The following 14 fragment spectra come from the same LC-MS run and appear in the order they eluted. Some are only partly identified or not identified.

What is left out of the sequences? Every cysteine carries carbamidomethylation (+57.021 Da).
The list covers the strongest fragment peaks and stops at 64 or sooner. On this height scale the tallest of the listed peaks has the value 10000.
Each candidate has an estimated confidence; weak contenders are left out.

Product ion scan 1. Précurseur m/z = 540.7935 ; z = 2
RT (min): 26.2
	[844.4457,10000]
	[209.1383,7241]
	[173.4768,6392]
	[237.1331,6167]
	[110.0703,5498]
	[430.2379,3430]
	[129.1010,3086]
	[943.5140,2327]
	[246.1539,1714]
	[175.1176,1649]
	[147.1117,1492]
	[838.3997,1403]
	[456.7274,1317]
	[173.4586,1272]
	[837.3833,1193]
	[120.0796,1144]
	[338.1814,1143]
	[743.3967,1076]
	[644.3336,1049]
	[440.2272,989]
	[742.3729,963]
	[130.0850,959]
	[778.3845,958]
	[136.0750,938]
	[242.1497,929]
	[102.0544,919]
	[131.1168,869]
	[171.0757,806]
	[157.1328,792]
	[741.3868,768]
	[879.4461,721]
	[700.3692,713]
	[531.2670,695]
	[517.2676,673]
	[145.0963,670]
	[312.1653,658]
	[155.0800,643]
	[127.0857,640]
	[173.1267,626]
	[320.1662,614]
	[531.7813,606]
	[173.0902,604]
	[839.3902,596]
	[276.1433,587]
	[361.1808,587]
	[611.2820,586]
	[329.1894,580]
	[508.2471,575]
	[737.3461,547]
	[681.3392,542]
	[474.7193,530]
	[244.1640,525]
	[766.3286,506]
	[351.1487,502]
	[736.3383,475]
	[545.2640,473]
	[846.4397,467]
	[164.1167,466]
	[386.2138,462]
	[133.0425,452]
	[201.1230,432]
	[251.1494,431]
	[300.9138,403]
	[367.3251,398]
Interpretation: HVTAAIPESR [0.55] / anything else [0.45]
Peak annotations: 175.12 = y1, 743.40 = y7, 844.45 = y8, 943.51 = y9, 237.13 = b2, 338.18 = b3, 320.17 = b3-H2O, 209.14 = a2, 531.78 = parent-H2O++, 145.10 = int TA-CO, 155.08 = int TA-H2O, 173.09 = int TA, 173.13 = int VT-CO, 201.12 = int VT, 102.05 = imm(E), 110.07 = imm(H)

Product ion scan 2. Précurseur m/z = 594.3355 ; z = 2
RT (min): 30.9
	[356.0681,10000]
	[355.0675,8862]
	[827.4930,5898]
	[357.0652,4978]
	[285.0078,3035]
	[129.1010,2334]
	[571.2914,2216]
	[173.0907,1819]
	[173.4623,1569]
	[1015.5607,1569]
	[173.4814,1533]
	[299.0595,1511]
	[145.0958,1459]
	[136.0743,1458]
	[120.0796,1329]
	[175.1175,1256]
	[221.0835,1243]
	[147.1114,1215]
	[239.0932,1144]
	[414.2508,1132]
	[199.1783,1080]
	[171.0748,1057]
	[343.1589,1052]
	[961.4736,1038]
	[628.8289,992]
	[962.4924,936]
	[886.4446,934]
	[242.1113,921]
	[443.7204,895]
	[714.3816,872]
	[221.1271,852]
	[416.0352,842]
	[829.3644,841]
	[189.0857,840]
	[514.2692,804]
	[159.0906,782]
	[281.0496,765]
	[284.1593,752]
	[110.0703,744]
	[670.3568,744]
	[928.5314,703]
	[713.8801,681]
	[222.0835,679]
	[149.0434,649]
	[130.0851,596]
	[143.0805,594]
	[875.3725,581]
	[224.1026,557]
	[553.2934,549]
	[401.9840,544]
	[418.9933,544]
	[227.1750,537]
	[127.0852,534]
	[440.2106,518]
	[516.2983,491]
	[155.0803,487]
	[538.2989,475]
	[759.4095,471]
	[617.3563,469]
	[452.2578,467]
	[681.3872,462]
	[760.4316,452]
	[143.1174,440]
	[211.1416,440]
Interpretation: ATSTPLNDLKK [0.90]
Peak annotations: 147.11 = y1, 617.36 = y5, 827.49 = y7, 414.25 = y7++, 928.53 = y8, 1015.56 = y9, 173.09 = b2, 129.10 = y1-H2O, 130.09 = y1-NH3, 155.08 = b2-H2O, 242.11 = b3-H2O, 343.16 = b4-H2O, 440.21 = b5-H2O, 553.29 = b6-H2O, 145.10 = a2, 681.39 = int PLNDLK

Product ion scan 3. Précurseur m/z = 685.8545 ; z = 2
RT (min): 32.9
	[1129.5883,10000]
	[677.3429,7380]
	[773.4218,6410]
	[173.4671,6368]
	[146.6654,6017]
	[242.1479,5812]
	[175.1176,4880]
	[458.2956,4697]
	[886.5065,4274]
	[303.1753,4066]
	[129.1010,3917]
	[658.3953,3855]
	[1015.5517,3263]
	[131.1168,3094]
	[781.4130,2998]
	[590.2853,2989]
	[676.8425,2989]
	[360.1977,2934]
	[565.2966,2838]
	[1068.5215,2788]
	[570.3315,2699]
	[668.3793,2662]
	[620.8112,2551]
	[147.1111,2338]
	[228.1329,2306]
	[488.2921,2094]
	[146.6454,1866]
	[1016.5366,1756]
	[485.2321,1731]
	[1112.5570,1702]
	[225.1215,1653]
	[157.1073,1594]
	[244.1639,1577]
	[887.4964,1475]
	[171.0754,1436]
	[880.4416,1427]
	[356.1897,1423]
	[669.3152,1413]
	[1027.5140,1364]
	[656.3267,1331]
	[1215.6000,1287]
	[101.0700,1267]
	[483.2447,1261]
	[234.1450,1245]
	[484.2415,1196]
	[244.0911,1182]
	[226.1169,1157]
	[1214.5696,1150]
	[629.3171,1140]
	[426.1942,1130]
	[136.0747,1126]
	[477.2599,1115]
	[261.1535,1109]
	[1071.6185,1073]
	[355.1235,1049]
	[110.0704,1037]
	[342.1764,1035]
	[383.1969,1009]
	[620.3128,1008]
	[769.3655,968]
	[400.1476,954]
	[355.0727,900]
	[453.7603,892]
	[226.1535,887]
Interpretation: RPELLGDSAEQR [0.50] / anything else [0.50]
Peak annotations: 175.12 = y1, 303.18 = y2, 590.29 = y5, 383.20 = b3, 781.41 = b7, 1068.52 = b10, 157.11 = y1-H2O, 676.84 = parent-H2O++, 101.07 = imm(Q)
Probably co-isolated: LQNEIDAVKGQR, 2+, precursor 685.87. Ions: 242.15 = b2, 356.19 = b3, 360.20 = y3, 485.23 = b4, 488.29 = y4, 658.40 = y6, 773.42 = y7, 886.51 = y8, 1129.59 = y10

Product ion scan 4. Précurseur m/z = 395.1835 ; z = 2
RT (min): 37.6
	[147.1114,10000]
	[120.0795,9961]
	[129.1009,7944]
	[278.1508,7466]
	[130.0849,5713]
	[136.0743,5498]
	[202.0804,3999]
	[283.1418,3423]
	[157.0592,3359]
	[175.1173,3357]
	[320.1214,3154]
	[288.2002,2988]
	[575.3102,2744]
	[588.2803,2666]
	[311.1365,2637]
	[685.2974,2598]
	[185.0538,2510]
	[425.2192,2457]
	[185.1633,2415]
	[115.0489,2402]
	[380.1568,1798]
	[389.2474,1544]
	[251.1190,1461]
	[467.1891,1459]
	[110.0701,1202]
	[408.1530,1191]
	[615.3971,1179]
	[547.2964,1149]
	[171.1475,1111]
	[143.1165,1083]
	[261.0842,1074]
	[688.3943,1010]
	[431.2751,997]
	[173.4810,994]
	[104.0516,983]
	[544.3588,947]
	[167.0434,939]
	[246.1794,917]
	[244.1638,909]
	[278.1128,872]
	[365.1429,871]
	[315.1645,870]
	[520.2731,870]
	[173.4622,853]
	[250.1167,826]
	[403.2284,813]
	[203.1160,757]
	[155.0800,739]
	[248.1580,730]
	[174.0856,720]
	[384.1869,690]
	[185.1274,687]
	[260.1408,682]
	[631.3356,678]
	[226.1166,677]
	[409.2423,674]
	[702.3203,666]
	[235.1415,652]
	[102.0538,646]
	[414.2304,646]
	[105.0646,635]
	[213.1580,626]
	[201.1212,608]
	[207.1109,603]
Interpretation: no reliable match

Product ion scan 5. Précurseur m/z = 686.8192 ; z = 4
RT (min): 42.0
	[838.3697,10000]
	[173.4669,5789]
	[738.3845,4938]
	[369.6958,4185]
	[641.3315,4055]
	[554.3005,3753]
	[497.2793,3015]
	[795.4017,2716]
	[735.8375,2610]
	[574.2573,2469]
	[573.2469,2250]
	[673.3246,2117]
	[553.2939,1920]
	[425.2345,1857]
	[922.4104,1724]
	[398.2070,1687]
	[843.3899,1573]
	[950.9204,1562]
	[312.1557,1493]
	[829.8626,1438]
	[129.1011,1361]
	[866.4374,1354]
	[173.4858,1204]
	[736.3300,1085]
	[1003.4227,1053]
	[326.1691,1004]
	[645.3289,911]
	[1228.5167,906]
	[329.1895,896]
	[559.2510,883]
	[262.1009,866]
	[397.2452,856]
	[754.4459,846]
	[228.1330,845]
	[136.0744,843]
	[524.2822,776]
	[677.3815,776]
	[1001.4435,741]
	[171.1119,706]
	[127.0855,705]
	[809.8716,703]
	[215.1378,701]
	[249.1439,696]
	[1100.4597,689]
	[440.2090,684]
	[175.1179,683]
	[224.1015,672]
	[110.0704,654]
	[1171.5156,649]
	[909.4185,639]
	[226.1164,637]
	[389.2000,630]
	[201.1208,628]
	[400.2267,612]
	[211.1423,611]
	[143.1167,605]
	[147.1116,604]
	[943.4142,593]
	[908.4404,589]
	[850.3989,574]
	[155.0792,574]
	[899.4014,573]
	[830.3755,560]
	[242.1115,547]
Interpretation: no reliable match

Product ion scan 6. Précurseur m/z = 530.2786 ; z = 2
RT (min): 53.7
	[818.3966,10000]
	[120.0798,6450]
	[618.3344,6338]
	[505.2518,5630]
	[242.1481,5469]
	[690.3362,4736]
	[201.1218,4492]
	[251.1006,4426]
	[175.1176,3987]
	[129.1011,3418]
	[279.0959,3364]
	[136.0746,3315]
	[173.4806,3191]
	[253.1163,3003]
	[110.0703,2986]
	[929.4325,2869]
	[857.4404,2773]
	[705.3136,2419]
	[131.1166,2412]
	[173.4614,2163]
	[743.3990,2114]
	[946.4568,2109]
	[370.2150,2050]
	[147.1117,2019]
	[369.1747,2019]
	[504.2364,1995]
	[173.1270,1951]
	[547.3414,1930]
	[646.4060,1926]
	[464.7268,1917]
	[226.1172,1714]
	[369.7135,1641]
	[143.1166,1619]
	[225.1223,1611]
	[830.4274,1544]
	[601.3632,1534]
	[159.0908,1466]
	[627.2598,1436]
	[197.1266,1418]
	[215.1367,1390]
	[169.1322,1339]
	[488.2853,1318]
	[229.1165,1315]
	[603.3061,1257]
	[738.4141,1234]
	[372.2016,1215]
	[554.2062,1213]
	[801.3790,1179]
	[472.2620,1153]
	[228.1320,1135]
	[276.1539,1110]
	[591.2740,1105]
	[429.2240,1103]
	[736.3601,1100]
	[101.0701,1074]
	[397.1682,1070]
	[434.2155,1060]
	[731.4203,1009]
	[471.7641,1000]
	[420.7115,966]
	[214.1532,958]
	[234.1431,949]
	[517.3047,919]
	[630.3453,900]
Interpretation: none found

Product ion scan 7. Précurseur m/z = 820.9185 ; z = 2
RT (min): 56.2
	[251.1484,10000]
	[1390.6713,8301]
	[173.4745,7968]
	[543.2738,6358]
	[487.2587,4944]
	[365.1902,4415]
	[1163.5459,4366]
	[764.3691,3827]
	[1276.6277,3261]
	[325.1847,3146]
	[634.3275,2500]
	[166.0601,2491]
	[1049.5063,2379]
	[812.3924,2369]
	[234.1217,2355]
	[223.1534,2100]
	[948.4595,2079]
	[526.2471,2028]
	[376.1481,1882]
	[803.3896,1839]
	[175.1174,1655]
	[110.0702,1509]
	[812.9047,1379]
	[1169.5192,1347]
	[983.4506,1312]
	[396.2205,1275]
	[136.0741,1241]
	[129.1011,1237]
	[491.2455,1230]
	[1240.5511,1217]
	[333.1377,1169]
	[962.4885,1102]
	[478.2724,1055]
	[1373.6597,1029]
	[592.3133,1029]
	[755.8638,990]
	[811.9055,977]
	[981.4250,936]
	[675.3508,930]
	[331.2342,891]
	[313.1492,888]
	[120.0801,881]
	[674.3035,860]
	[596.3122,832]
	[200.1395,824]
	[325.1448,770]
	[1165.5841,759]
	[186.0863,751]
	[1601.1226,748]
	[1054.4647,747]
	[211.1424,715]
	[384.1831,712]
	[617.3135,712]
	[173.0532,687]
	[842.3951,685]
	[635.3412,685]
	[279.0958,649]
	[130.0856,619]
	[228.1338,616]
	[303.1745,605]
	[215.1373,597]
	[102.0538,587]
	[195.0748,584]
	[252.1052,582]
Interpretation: no confident match

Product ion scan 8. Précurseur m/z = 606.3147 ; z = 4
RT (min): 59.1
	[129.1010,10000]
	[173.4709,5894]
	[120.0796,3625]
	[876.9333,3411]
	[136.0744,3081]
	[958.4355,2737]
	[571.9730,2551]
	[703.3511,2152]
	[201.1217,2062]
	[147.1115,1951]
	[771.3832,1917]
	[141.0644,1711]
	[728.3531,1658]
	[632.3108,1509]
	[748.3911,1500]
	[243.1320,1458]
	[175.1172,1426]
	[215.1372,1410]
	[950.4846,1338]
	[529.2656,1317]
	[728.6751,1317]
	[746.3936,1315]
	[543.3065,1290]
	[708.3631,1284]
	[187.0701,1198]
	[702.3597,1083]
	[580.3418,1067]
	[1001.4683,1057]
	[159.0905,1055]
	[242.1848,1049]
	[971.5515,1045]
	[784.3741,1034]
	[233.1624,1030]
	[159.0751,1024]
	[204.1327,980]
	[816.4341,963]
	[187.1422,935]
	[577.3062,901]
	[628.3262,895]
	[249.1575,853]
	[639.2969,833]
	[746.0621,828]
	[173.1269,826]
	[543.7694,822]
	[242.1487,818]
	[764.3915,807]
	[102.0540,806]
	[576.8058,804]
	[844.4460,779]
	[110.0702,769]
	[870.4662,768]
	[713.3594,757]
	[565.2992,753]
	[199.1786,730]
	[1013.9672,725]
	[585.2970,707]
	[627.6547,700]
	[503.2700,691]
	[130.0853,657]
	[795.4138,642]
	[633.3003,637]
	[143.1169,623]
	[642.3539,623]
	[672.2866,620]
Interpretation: ADIEIKPQDVNIKGPELDNEGK [0.90]
Peak annotations: 147.11 = y1, 204.13 = y2, 958.44 = y9, 543.77 = y10++, 876.93 = y16++, 627.65 = y17+++, 708.36 = y19+++, 746.06 = y20+++, 187.07 = b2, 129.10 = y1-H2O, 130.09 = y1-NH3, 159.08 = a2, 102.05 = imm(E), 746.39 = y20+++ isotope

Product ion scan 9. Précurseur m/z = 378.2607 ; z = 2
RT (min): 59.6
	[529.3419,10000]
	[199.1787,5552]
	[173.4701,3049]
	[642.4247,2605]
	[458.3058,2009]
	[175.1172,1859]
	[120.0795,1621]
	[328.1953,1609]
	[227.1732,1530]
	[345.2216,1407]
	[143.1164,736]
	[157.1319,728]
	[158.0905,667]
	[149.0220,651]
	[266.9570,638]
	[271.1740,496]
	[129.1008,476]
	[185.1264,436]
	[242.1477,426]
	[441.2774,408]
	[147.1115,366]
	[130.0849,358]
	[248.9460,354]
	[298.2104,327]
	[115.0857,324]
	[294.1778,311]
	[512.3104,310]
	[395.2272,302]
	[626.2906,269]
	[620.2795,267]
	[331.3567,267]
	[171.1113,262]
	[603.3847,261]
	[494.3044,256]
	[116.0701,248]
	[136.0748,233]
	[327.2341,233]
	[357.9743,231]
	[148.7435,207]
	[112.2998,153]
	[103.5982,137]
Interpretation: unidentified

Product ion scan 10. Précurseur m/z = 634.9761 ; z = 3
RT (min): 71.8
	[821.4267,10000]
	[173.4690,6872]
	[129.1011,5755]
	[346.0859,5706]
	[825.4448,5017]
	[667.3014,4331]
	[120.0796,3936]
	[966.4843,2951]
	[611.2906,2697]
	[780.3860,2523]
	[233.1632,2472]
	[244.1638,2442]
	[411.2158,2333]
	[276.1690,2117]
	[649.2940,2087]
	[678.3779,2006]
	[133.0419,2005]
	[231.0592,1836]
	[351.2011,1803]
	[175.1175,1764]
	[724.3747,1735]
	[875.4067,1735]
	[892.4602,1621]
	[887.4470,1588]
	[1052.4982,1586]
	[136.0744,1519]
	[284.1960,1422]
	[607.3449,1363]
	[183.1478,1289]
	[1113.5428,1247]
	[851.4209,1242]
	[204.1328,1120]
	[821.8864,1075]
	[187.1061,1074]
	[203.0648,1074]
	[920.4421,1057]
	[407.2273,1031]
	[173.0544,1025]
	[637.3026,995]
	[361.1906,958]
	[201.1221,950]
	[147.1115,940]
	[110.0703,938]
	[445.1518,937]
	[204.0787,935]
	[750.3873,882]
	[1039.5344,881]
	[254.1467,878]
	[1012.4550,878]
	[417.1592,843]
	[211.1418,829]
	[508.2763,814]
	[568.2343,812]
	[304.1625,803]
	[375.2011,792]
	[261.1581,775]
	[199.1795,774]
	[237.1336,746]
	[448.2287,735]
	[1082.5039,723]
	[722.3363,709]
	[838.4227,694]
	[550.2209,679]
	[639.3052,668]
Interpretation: QQKEGEEQERDVVSGGK [0.25] / anything else [0.75]
Peak annotations: 147.11 = y1, 204.13 = y2, 261.16 = y3, 821.89 = b14++, 129.10 = y1-H2O, 187.11 = y2-NH3
Probably co-isolated: DDDVFAVTYPK, 2+, precursor 635.30. Ions: 231.06 = b2, 244.16 = y2, 346.09 = b3, 407.23 = y3, 508.28 = y4, 607.34 = y5, 678.38 = y6, 825.44 = y7

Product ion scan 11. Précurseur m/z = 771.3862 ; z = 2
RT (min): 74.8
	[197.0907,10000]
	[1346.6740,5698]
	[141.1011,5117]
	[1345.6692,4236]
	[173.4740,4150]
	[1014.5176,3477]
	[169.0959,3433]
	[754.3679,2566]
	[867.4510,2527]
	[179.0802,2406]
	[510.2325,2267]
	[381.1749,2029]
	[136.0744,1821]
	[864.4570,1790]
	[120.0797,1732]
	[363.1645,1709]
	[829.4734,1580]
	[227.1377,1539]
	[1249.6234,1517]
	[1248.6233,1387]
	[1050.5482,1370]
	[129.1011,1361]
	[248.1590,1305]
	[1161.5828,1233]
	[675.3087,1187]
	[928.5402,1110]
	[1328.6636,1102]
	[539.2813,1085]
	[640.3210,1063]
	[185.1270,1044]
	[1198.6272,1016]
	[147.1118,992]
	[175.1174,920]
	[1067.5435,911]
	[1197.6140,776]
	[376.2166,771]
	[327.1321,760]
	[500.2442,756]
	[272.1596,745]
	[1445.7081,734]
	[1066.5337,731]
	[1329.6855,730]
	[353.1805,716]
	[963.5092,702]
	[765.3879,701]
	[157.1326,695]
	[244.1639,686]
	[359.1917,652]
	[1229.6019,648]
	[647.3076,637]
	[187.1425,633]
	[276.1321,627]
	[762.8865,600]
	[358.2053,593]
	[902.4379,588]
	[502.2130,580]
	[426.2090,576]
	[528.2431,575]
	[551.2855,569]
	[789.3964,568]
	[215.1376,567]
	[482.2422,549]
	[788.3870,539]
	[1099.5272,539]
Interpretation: ESGAFSVVVDNYVR [0.90]
Peak annotations: 175.12 = y1, 551.29 = y4, 765.39 = y6, 864.46 = y7, 963.51 = y8, 1050.55 = y9, 1197.61 = y10, 327.13 = b4-H2O, 120.08 = imm(F), 136.07 = imm(Y), 1198.63 = y10 isotope

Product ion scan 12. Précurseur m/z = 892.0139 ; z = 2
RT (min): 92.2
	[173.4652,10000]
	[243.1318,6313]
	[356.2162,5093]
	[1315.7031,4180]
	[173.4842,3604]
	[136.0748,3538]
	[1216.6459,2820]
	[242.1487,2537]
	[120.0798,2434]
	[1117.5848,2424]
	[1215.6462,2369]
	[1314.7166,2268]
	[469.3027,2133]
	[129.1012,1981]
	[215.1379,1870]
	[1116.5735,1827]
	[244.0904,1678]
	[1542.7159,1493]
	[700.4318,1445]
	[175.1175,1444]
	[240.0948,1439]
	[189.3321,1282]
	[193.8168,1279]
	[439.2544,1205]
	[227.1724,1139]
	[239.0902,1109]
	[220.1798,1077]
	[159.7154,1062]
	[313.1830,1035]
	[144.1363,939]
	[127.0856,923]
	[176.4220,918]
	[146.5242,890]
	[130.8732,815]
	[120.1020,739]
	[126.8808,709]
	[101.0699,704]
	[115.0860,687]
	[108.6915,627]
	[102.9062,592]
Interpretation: LELIVVDAETAQLLQK [0.90]
Peak annotations: 700.43 = y6, 1116.57 = y10, 1215.65 = y11, 1314.72 = y12, 243.13 = b2, 356.22 = b3, 469.30 = b4, 129.10 = y1-H2O, 215.14 = a2, 313.18 = int AQL, 101.07 = imm(Q), 1117.58 = y10 isotope, 1216.65 = y11 isotope

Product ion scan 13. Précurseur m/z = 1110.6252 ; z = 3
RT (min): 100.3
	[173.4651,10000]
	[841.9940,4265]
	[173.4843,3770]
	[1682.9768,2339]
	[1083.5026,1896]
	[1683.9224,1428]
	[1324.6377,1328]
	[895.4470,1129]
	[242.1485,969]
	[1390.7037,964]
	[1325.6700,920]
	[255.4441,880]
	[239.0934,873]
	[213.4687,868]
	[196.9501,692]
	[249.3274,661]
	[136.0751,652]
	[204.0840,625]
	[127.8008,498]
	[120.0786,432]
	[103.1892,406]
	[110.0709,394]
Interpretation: LQPPSGSDLPAFNPILPPAAITQVLLLANPHK [0.60] / anything else [0.40]
Peak annotations: 1682.98 = y16, 841.99 = y16++, 242.15 = b2, 895.45 = b9, 1324.64 = b13, 110.07 = imm(H), 120.08 = imm(F)

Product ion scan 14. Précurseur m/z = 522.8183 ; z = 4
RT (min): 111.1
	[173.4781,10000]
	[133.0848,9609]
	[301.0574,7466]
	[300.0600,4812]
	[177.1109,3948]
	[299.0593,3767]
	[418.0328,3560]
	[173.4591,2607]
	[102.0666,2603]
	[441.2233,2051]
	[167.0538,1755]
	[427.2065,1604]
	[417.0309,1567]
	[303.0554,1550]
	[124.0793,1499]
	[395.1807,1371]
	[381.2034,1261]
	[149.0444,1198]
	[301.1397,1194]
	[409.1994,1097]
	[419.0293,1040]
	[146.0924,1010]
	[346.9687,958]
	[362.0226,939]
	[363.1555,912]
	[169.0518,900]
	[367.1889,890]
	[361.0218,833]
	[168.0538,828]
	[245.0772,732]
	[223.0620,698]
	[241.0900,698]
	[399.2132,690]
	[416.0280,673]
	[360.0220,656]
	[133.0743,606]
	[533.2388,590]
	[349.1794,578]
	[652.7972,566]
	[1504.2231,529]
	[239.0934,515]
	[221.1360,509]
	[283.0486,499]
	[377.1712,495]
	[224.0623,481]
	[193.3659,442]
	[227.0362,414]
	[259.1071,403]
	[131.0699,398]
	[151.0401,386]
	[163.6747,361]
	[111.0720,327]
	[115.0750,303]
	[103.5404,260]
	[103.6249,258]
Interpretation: no reliable match

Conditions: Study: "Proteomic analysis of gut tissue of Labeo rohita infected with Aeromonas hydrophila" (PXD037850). This one is from Labeo rohita. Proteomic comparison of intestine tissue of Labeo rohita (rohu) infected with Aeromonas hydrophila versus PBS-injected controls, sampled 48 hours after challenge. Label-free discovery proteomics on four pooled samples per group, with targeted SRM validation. Conditions of this sample: material: intestine tissue; treatment: vehicle (PBS injection); time: 48 hours post infection. enzyme=trypsin. Recorded with HCD fragmentation (instrument: Orbitrap Fusion).